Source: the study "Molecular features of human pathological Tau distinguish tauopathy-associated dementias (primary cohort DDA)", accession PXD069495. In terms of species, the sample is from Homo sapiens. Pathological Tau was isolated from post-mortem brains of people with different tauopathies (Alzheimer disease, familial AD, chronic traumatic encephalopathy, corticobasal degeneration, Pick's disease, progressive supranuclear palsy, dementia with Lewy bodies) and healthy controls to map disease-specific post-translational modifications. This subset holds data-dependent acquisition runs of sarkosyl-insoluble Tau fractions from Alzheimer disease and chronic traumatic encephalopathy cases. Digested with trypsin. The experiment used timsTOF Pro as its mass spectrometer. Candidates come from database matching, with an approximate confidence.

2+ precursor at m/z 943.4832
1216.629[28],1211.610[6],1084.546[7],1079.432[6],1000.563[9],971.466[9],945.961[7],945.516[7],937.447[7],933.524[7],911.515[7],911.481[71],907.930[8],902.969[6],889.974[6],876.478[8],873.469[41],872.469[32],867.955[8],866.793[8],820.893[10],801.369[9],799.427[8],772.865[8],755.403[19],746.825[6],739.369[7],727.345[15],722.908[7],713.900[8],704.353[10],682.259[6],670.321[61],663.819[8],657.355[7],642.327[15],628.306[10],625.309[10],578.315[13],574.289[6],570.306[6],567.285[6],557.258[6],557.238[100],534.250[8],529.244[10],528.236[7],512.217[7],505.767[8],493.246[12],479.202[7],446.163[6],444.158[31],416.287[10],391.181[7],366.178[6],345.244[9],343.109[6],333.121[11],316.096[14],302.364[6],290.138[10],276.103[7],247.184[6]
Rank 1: (-18.01)-EGM(+15.99)QLISEKPETEAVVK [favoured]
Peak annotations: y3 at 345.244, y4 at 416.287, y8 at 872.469, y9 at 1000.563, y11 at 1216.629, b3 at 316.096, b4 at 444.158, b5 at 557.238, b6 at 670.321, b15++ at 820.893, a5 at 529.244, a6 at 642.327, parent-CH4SO++ at 911.481, int GM(+15.99)Q at 333.121